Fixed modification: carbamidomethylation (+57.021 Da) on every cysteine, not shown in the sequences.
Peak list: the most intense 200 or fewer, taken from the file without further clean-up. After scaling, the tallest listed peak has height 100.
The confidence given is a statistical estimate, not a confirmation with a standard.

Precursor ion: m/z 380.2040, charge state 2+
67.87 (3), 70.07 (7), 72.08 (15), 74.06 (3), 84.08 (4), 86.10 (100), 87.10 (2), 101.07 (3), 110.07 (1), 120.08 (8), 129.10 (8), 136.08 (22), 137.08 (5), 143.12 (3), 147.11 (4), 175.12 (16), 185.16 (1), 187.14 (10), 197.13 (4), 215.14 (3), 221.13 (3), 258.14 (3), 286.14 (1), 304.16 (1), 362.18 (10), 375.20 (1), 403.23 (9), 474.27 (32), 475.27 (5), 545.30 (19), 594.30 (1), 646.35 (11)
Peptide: DGLAVER [likely, 65%]; or other [long shot, 35%]
Precursor neutral mass: 758.393 Da
Fragment assignments:
- immonium V, 72.08
- immonium L/I, 86.10
- immonium L/I M+1, 87.10
- y1, 175.12
- a3, 258.14
- b3, 286.14
- y2, 304.16
- y3, 403.23
- y4, 474.27
- y4 M+1, 475.27

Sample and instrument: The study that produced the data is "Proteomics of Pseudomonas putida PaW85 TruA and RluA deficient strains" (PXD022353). In terms of species, the sample is from Pseudomonas putida KT2440. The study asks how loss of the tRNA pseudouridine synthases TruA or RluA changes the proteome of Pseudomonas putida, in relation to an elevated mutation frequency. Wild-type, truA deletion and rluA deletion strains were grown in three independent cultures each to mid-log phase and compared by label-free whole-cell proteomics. For digestion, trypsin was used. Source instrument: LTQ Orbitrap XL.